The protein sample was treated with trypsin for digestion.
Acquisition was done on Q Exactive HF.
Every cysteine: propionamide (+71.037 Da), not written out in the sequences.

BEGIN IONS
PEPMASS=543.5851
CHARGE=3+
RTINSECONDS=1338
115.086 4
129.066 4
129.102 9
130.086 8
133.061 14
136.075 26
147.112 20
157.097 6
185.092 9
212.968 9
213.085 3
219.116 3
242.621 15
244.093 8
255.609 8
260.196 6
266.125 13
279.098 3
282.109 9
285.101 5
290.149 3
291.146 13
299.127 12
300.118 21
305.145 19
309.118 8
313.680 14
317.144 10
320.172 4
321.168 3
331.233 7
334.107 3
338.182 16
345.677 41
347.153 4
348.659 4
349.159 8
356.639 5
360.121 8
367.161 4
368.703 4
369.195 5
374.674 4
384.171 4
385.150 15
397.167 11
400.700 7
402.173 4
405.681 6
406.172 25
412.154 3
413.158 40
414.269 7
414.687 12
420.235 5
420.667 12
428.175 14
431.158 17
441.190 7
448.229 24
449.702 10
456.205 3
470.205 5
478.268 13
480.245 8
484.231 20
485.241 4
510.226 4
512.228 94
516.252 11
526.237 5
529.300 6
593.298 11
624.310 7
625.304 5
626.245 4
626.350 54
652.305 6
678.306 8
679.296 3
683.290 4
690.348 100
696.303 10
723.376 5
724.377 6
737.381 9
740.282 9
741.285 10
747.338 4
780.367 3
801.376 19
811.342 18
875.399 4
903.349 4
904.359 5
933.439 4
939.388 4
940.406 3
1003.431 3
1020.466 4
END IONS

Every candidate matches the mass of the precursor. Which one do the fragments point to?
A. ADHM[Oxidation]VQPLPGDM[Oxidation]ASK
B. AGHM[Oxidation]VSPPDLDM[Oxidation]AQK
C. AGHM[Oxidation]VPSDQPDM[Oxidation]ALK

C = AGHM[Oxidation]VPSDQPDM[Oxidation]ALK.

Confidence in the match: very high
Peak assignments: b2 = 129.066, y1-H2O = 129.102, y1-NH3 = 130.086, y1 = 147.112, internal PS-CO = 157.097, internal PS = 185.092, internal PD = 213.085, internal DQ = 244.093, y2 = 260.196, b3 = 266.125, internal PSD-H2O = 282.109, internal HM[Oxidation] = 285.101, internal PSD = 300.118, b6^2+ = 305.145, y6-CH4SO^2+ = 313.680, y3 = 331.233, internal DM[Oxidation]A = 334.107, y6^2+ = 345.677, b7^2+ = 348.659, b4-CH4SO = 349.159, internal PDM[Oxidation] = 360.121, internal HM[Oxidation]V = 384.171, b8-H2O^2+ = 397.167, y7-H2O^2+ = 400.700, b8^2+ = 406.172, b4 = 413.158, y4-CH4SO = 414.269, internal PSDQ = 428.175, internal PDM[Oxidation]A = 431.158, internal GHM[Oxidation]V = 441.190, b5-CH4SO = 448.229, b9^2+ = 470.205, y4 = 478.268, a5 = 484.231, b5 = 512.228, y5-CH4SO = 529.300, y5 = 593.298, y6-CH4SO = 626.350, b7-H2O = 678.306, y6 = 690.348, b7 = 696.303, b8-CH4SO = 747.338, y7-NH3 = 801.376, b8 = 811.342, b9-CH4SO = 875.399, y8 = 933.439, b9 = 939.388, y9-NH3 = 1003.431, y9 = 1020.466
Another precursor seems to contribute: VTHTGQVYDDGDYR, charge 3, m/z 542.58; its peaks: b3 = 338.182, y4 = 510.226, b6 = 624.310, b7 = 723.376, y6 = 740.282, y7 = 903.349